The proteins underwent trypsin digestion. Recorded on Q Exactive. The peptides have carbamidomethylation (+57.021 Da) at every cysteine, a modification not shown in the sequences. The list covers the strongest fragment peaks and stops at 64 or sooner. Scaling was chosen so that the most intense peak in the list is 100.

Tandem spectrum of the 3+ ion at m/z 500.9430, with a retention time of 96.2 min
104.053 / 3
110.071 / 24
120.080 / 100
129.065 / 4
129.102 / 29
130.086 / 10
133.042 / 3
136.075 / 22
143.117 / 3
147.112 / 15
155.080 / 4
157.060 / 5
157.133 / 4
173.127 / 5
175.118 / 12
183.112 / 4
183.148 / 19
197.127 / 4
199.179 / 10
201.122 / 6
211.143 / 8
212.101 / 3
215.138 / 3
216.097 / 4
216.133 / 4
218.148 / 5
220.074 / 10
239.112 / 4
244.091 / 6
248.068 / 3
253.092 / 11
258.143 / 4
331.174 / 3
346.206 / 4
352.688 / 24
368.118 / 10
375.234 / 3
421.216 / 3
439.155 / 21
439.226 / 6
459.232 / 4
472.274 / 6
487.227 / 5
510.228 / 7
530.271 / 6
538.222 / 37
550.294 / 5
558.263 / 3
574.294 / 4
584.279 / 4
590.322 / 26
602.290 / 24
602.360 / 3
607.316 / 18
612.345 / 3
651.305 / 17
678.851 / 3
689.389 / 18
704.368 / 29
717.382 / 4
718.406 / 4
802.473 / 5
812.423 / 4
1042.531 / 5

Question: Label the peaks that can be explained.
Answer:
590.322: y5
110.071: imm H
602.290: b5
136.075: imm Y
607.316: b11²⁺
689.389: y6
175.118: y1
439.226: b4
802.473: y7
239.112: b2
574.294: a5
584.279: b5-H2O
812.423: b7
421.216: b4-H2O
375.234: y3

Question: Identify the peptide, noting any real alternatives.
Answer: HTSLYPLVSQSLR, 99%